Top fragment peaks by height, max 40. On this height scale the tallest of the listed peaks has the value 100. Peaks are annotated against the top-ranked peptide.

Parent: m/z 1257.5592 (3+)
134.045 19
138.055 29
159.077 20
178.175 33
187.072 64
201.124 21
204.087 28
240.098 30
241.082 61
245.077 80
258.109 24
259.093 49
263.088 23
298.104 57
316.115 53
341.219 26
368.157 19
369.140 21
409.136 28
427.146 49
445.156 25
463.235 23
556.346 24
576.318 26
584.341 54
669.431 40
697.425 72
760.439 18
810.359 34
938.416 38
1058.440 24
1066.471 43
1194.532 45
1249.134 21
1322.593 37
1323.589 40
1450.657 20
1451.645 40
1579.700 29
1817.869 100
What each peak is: 134.045 y1, 245.077 y2-H2O, 263.088 y2, 298.104 internal GEE-H2O, 316.115 internal GEE, 445.156 internal GEEE, 810.359 b7, 938.416 b8, 1066.471 b9, 1194.532 b10, 1322.593 b11, 1323.589 b11 iso1, 1451.645 b12, 1579.700 b13
Possible peptides:
  AAC(+57.02)EQLHQQQQQ(+0.98)QQEETTAATLLLQGEEEGEED (prob. 0.30)
  AAC(+57.02)EQLHQQQQQQ(+0.98)QEETTAATLLLQGEEEGEED (prob. 0.30)
  AAC(+57.02)EQLHQQQQ(+0.98)QQQEETTAATLLLQGEEEGEED (prob. 0.10)
The peaks do not settle the modification site.
Observed mass: 3769.656 Da

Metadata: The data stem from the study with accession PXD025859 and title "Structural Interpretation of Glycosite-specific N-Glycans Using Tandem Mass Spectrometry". Recorded for this sample: organism: Mus musculus; material: brain; treatment: hexosaminidase. Digest: trypsin. Spectra were acquired by HCD fragmentation; the instrument was Orbitrap Fusion Lumos.